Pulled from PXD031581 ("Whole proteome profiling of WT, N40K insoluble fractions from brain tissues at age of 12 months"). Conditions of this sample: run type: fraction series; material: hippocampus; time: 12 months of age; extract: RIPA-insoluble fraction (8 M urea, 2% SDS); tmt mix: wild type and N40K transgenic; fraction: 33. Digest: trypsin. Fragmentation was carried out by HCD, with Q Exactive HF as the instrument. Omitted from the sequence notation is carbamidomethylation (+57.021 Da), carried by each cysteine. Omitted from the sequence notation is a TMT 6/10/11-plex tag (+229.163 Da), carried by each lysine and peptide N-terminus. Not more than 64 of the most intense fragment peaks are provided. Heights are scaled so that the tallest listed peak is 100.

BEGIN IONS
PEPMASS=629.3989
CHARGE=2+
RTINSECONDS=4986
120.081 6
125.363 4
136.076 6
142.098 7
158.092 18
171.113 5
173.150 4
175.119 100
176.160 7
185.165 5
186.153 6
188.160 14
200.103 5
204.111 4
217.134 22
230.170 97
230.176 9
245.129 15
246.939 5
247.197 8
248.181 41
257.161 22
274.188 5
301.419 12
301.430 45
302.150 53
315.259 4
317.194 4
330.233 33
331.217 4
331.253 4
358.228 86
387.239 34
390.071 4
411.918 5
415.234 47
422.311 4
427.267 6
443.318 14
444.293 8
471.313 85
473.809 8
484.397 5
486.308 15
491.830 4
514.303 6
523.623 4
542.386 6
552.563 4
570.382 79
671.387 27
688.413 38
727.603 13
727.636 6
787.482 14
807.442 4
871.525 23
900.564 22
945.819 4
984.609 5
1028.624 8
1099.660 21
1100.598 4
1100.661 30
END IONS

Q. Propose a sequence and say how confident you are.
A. QLVPFGLVR
Assignment confidence: almost certain
Lower-ranked matches: -

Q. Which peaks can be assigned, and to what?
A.
- y1, 175.119
- y2, 274.188
- y4, 444.293
- y6, 688.413
- y7, 787.482
- y8, 900.564
- b1, 358.228
- b2, 471.313
- b3, 570.382
- b6, 871.525
- b7, 984.609
- y1-NH3, 158.092
- y2-NH3, 257.161
- y4-NH3, 427.267
- y6-NH3, 671.387
- a1, 330.233
- a2, 443.318
- a3, 542.386
- internal GL, 171.113
- internal PF-CO, 217.134
- internal PF, 245.129
- internal PFG, 302.150
- internal PFGL, 415.234
- internal PFGLV, 514.303
- imm F, 120.081
- whole tag, 230.170

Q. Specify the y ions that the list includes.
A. y1, y2, y4, y6, y7 and y8.

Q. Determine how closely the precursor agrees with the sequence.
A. The computed m/z is 629.3977; the error is therefore +2.0 ppm.